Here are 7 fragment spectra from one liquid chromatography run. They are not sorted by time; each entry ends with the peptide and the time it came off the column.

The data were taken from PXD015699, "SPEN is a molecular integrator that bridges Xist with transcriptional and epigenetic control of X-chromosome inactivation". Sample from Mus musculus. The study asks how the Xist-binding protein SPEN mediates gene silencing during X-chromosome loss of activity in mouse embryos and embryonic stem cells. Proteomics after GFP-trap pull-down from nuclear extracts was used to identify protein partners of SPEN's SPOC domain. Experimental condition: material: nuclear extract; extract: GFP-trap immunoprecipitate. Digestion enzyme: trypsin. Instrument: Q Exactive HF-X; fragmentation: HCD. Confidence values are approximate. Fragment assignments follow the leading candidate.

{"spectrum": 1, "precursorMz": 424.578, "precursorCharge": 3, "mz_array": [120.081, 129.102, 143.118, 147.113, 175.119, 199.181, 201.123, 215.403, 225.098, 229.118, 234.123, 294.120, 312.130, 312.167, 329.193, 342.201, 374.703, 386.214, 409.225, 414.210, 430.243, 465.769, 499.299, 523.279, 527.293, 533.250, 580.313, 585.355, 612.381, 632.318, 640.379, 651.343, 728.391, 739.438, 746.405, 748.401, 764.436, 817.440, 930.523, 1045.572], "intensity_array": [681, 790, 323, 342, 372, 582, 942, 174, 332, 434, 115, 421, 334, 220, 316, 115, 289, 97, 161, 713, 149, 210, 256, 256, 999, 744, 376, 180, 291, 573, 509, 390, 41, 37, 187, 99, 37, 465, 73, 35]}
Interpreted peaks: y(1)-H2O = 129.102; y(1) = 147.113; a(2) = 199.181; b(3) = 342.201; y(7)++ = 409.225; y(8)++ = 465.769; y(9)++ = 523.279; y(6)-H2O = 728.391; y(6) = 746.405; y(7) = 817.440; y(8) = 930.523
Proposed sequence: LLDIAEKENVK (confidence 99%)
Elution time: 38.3 minutes

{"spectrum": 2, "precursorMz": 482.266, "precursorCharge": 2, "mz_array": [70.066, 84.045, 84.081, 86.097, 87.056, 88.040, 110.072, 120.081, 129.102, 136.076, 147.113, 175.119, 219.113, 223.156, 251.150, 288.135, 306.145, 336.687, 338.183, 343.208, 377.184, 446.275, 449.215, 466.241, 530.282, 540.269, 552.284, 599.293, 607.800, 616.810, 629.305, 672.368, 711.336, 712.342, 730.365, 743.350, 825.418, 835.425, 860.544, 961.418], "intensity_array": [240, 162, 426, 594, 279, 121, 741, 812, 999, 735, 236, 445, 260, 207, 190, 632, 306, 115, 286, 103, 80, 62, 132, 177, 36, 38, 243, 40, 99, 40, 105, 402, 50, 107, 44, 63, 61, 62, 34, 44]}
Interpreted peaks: P immonium = 70.066; E-H2O immonium = 84.045; K-NH3 immonium = 84.081; L/I immonium = 86.097; Y immonium = 136.076; y(1) = 175.119; y(6)++ = 336.687; y(4) = 446.275; y(6) = 672.368; y(7) = 835.425
Proposed sequence: KYPESLAR (confidence 98%)
Likely interfering peptide: NTEHSMNYQYR, charge 3, m/z 481.54; its peaks: y(2) = 338.183; y(3) = 466.241; y(4) = 629.305; y(5) = 743.350; y(7) = 961.418
Elution time: 25.8 minutes

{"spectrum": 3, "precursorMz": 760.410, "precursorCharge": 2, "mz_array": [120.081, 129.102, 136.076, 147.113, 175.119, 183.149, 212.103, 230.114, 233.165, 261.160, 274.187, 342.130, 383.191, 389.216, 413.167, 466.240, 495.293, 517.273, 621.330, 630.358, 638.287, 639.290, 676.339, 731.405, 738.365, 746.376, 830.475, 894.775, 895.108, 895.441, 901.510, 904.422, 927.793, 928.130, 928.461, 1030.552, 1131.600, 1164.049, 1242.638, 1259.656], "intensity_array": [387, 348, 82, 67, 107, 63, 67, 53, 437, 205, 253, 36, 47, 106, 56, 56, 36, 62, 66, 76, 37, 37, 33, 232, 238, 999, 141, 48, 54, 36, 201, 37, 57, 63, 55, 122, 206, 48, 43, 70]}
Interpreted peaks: F immonium = 120.081; y(1) = 175.119; internal-QT-H2O = 212.103; internal-QT = 230.114; a(2) = 233.165; b(2) = 261.160; y(2) = 274.187; b(3) = 389.216; y(4) = 517.273; y(11)-H2O++ = 621.330; y(5) = 630.358; y(6) = 731.405; y(7) = 830.475; y(8) = 901.510; y(9) = 1030.552; b(10) = 1131.600; y(11)-NH3 = 1242.638; y(11) = 1259.656
Proposed sequence: FLQTEAVTLQDVR (confidence 99%)
Elution time: 60.8 minutes

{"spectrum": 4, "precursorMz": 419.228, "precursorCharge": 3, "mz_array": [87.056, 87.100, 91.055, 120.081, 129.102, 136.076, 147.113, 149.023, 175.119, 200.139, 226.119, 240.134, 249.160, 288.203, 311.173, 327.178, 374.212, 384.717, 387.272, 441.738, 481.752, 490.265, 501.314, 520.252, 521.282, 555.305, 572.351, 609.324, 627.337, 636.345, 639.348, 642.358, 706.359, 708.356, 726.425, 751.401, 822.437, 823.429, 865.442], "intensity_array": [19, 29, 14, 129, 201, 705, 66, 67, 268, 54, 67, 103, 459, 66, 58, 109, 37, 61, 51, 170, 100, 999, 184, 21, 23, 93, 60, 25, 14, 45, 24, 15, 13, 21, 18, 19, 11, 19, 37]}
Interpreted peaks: N immonium = 87.056; Y immonium = 136.076; y(1) = 175.119; a(2) = 249.160; y(8)+++ = 327.178; b(3) = 374.212; y(6)++ = 384.717; y(7)++ = 441.738; y(8)-NH3++ = 481.752; y(8)++ = 490.265; y(4) = 555.305; internal-PNGRPW = 708.356; y(6)-NH3 = 751.401; y(7)-NH3 = 865.442
Proposed sequence: YIPNGRPWPR (confidence 99%)
Elution time: 37.3 minutes

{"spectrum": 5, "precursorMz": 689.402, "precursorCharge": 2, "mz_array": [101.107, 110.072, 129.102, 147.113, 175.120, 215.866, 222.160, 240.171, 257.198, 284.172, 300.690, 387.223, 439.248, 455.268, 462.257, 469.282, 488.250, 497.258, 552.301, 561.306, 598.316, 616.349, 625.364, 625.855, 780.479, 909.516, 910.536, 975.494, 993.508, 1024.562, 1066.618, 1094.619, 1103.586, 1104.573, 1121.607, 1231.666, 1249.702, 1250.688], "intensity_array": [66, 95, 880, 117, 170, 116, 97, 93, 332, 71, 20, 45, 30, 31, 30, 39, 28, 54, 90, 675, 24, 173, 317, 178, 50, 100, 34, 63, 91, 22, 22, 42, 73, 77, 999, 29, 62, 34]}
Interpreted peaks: a(1) = 101.107; H immonium = 110.072; y(1)-H2O = 129.102; y(1) = 147.113; b(2)-NH3 = 240.171; b(2) = 257.198; y(2) = 284.172; y(7)++ = 455.268; b(4) = 469.282; y(9)-H2O++ = 552.301; y(9)++ = 561.306; b(5) = 598.316; b(10)++ = 616.349; y(6) = 780.479; y(7) = 909.516; y(8) = 1024.562; y(9)-H2O = 1103.586; y(9)-NH3 = 1104.573; y(9) = 1121.607; y(10) = 1249.702
Proposed sequence: KKPDELRNLHK (confidence 99%)
Elution time: 18.7 minutes

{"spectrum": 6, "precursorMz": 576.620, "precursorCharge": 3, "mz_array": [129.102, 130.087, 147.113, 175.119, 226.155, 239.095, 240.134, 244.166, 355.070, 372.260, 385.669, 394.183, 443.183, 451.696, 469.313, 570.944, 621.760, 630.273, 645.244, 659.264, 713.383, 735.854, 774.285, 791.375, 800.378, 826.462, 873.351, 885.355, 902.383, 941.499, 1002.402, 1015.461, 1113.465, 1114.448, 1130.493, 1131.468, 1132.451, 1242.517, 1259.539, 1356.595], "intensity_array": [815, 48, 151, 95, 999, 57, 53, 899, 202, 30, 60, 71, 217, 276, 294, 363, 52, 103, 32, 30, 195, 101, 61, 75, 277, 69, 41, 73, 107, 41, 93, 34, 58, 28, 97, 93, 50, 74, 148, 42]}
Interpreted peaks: y(1)-H2O = 129.102; y(1)-NH3 = 130.087; y(1) = 147.113; y(2)-H2O = 226.155; b(2)-H2O = 240.134; y(2) = 244.166; y(3) = 372.260; b(6)-NH3++ = 385.669; b(6)++ = 394.183; b(7)-NH3++ = 443.183; b(7)++ = 451.696; y(4) = 469.313; precursor-NH3+++ = 570.944; b(10)-NH3++ = 621.760; b(10)++ = 630.273; y(6) = 713.383; y(12)++ = 735.854; b(13)++ = 791.375; y(13)++ = 800.378; y(7) = 826.462; b(7)-NH3 = 885.355; b(7) = 902.383; y(8) = 941.499; b(8) = 1015.461; b(9)-NH3 = 1113.465; b(9) = 1130.493; b(10)-NH3 = 1242.517; b(10) = 1259.539; b(11) = 1356.595
Proposed sequence: KEEREDDIDEPKPK (confidence 99%)
Elution time: 18.9 minutes

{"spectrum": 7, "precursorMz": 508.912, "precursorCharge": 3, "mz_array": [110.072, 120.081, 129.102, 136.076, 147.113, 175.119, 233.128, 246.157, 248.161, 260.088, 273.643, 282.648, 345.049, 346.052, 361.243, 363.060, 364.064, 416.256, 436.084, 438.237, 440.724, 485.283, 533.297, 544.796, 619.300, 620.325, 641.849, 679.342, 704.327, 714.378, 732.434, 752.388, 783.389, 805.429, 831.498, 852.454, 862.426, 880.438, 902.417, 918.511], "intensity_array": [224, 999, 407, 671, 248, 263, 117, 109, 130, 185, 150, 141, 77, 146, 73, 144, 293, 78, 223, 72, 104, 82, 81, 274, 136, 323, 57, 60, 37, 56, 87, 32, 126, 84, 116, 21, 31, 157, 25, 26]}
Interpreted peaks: y(1)-H2O = 129.102; Y immonium = 136.076; y(1) = 147.113; y(2) = 248.161; b(3) = 260.088; y(3) = 361.243; y(8)++ = 440.724; y(5) = 533.297; y(6) = 620.325; y(7) = 783.389; y(8)-H2O = 862.426; y(8) = 880.438
Proposed sequence: DGSLASNPYSGDLTK (confidence 99%)
Elution time: 52.4 minutes